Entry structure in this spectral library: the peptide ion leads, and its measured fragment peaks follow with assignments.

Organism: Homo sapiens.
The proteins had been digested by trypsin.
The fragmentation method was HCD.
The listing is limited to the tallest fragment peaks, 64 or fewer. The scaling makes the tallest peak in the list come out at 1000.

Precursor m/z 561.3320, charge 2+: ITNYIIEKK
* 101.1076 -> 46 imm(K)
* 102.0551 -> 39 imm(E)
* 120.0808 -> 50
* 129.1021 -> 1000 y1-H2O
* 130.0861 -> 162 y1-NH3
* 136.0755 -> 84 imm(Y)
* 142.1224 -> 204
* 147.1125 -> 282 y1
* 152.1067 -> 47
* 157.1332 -> 62
* 169.1332 -> 43
* 175.1187 -> 56
* 183.1125 -> 42
* 185.1282 -> 42
* 187.1438 -> 575 a2
* 197.1281 -> 104 b2-H2O
* 215.1386 -> 348 b2
* 216.0975 -> 131 internal TN
* 240.1337 -> 111 internal EK-H2O
* 242.1858 -> 42
* 250.1180 -> 99 internal NY-CO
* 257.1967 -> 62 y2-H2O
* 258.1444 -> 61 internal EK
* 274.1866 -> 53
* 275.2071 -> 336 y2
* 278.1129 -> 99 internal NY
* 288.1186 -> 34
* 311.1707 -> 112 b3-H2O
* 313.2227 -> 35
* 329.1810 -> 96 b3
* 371.2279 -> 47 internal IEK
* 379.1604 -> 93 internal TNY
* 386.2392 -> 78 y3-H2O
* 388.2906 -> 47
* 391.1966 -> 122 internal NYI
* 404.2496 -> 121 y3
* 409.7068 -> 54
* 454.2652 -> 89 y7^2
* 464.2497 -> 89 a4
* 492.2446 -> 114 b4
* 504.2804 -> 40 internal NYII
* 504.7889 -> 246 y8^2
* 517.3337 -> 273 y4
* 529.2968 -> 38
* 539.9548 -> 38
* 600.3341 -> 96
* 605.3282 -> 44 b5
* 630.4174 -> 242 y5
* 646.3761 -> 72
* 653.3176 -> 37
* 661.3140 -> 38
* 671.3713 -> 176
* 717.4124 -> 108
* 793.4806 -> 203 y6
* 800.4504 -> 52
* 808.3812 -> 70
* 818.4074 -> 34
* 864.4484 -> 64
* 890.4989 -> 56 y7-NH3
* 907.5240 -> 431 y7
* 991.5451 -> 47 y8-NH3
* 994.4818 -> 117
* 1008.5706 -> 304 y8
* 1019.5392 -> 37
Reliability: very strong